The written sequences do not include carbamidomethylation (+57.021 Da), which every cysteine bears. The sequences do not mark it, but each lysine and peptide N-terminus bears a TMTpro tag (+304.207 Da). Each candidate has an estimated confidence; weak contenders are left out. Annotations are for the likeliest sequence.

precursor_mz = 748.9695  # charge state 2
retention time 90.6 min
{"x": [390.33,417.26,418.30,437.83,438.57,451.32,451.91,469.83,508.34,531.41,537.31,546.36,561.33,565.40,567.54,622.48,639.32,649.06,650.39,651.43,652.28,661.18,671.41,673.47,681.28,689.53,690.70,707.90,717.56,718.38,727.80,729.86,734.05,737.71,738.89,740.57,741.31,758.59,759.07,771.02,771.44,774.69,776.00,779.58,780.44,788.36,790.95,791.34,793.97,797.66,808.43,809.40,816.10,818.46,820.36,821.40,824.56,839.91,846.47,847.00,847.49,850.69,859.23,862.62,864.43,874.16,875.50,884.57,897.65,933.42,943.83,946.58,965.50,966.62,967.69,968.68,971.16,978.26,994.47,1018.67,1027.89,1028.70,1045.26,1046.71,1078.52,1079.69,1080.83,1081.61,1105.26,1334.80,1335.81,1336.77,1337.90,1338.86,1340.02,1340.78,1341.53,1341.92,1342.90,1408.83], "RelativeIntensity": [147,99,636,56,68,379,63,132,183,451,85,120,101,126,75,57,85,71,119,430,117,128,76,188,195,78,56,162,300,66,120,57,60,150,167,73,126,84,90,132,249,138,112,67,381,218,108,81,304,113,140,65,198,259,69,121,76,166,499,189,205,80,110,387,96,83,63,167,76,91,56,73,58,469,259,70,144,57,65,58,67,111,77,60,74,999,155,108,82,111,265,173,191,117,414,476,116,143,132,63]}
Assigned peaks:
* 451.32 = y(1)
* 651.43 = y(3)
* 780.44 = y(4)
* 966.62 = y(5)
* 1079.69 = y(6)
* 418.30 = b(1)
* 531.41 = b(2)
* 717.56 = b(3)
* 846.47 = b(4)
* 933.42 = b(5)
* 1046.71 = b(6)
* 546.36 = y(2)-H2O
* 1028.70 = b(6)-H2O
* 390.33 = a(1)
* 689.53 = a(3)
* 1018.67 = a(6)
* 652.28 = y(3) isotope
* 718.38 = b(3) isotope
* 967.69 = y(5) isotope
* 1080.83 = y(6) isotope
Match: IIWESIK
Confidence: 95%
Backbone bonds with an ion: 6 of 6
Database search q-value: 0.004

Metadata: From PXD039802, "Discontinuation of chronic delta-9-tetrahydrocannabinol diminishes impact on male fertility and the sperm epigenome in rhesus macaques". The specimen is from Macaca mulatta. Experimental condition: run type: fraction series; material: seminal fluid; mixed conditions: pre-THC, moderate THC, heavy THC and post-discontinuation samples plus pooled reference. Proteolysis was carried out with trypsin. These spectra were measured on Orbitrap Fusion. Low-resolution MS/MS; allow 0.5 m/z on fragment masses.